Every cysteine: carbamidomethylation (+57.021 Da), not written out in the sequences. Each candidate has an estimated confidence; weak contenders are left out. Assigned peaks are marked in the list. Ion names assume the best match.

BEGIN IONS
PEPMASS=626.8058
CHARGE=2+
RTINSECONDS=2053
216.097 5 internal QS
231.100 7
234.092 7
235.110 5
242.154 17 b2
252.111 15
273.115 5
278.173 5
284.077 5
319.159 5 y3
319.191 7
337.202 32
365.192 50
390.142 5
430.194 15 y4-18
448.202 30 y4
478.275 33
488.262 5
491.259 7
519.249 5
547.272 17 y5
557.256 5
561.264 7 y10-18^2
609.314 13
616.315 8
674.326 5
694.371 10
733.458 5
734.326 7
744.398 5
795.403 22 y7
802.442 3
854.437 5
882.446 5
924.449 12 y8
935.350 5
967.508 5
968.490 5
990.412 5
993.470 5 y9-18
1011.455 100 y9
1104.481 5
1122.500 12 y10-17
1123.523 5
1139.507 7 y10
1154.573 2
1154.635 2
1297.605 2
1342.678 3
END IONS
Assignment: IQSETFVEDGK
Assignment confidence: very high
Modifications: none | Calculated mass: 1251.5983 Da | Explained intensity: 46% | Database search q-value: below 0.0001 | Stretches of unproven order: T5-F6, D9-K11

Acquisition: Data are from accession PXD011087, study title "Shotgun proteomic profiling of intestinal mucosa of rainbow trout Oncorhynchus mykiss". Organism(s): Oncorhynchus mykiss. Conditions of this sample: material: posterior intestinal mucosa; treatment: Yersinia ruckeri biotype 1 (CSF007-82) bath exposure; time: 3 days post exposure; extract: FASP tryptic digest. Peptides were produced with trypsin as the protease. For these measurements the instrument was TripleTOF 5600.